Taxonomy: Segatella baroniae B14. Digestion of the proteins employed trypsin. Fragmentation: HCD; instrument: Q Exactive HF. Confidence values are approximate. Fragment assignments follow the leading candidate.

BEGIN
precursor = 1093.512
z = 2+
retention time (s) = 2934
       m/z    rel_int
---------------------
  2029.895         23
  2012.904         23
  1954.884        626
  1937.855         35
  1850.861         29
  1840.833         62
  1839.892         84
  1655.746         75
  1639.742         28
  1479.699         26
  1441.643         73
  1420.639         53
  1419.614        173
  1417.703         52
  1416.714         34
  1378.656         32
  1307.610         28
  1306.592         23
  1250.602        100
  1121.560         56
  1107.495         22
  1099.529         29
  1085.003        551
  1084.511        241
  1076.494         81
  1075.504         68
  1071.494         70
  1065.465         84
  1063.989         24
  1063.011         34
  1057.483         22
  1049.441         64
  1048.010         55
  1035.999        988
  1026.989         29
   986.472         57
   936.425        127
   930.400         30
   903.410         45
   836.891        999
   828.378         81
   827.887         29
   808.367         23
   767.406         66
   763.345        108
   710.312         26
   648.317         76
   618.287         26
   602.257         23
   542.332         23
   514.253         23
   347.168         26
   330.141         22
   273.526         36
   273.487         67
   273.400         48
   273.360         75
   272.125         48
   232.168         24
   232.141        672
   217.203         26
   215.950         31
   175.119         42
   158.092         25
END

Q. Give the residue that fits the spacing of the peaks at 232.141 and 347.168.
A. gap=115.027; residue=aspartate (D); residue mass=115.027

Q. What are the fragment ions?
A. y1 +R = 175.119, y2 +G = 232.141, y3 +D = 347.168, y7 = 808.367, y9 +GA = 936.425, y10 +E = 1065.465, y13 +PQE = 1419.614, y13²⁺ = 710.312, y15²⁺ +PR = 836.891, y18²⁺ +GLE = 986.472, y19²⁺ +V = 1035.999, b3 +DVG = 272.125, b5 +LE = 514.253, b7 +PR = 767.406, b10 +PQE = 1121.560, b11 +E = 1250.602, b13 +GA = 1378.656, b14 +T = 1479.699, b15 +C[+57.0215] = 1639.742, b18 +SID = 1954.884, y1-NH3 = 158.092, y3-NH3 = 330.141, y15-NH3 = 1655.746, y15-H2O²⁺ = 827.887, y15-NH3²⁺ = 828.378, y19-H2O²⁺ = 1026.989, b18-NH3 = 1937.855, prec-H2O²⁺ = 1084.511, prec-NH3²⁺ = 1085.003

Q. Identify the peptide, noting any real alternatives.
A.
#1 DVGLEPRPQEEGATC[+57.0215]SIDGR - 99%

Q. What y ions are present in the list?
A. y1, y2, y3, y7, y9, y10, y13, y15, y18 and y19.